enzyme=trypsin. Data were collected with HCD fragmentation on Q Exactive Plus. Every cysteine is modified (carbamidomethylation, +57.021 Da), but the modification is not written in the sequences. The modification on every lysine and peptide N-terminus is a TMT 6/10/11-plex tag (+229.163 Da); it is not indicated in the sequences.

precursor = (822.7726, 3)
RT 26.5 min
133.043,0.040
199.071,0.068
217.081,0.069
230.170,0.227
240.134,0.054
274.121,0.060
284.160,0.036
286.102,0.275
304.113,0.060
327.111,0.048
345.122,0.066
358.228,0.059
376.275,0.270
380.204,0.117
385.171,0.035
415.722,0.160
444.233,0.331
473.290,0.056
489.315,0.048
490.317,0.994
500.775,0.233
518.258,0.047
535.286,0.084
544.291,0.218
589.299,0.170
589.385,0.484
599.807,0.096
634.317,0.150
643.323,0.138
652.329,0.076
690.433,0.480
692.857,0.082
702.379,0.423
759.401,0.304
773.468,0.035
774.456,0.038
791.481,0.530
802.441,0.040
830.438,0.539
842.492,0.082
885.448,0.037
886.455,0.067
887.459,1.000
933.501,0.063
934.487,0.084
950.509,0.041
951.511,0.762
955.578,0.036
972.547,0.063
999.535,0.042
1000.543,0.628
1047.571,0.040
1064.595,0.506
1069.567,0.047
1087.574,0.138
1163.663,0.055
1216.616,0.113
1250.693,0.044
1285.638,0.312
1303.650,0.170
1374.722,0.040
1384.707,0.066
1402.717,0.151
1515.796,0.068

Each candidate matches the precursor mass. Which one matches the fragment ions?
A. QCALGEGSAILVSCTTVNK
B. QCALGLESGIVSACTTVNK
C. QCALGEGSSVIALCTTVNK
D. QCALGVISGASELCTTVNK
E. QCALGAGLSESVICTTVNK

E

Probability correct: 99%
Matched peaks: y1 at 376.275, y2 at 490.317, y3 at 589.385, y4 at 690.433, y5 at 791.481, y6 at 951.511, y7 at 1064.595, y8 at 1163.663, y9 at 1250.693, b1 at 358.228, b2 at 518.258, b3 at 589.299, b4 at 702.379, b5 at 759.401, b6 at 830.438, b7 at 887.459, b8 at 1000.543, b9 at 1087.574, b10 at 1216.616, b11 at 1303.650, b12 at 1402.717, b13 at 1515.796, y2-NH3 at 473.290, y5-H2O at 773.468, y5-NH3 at 774.456, y6-H2O at 933.501, y6-NH3 at 934.487, y7-NH3 at 1047.571, b9-H2O at 1069.567, b11-H2O at 1285.638, b12-H2O at 1384.707, a6 at 802.441, a8 at 972.547, a12 at 1374.722, int. SE-H2O at 199.071, int. SE at 217.081, int. IC at 274.121, int. SES-H2O at 286.102, int. SES at 304.113, imm(C(cam)) at 133.043, tag ion at 230.170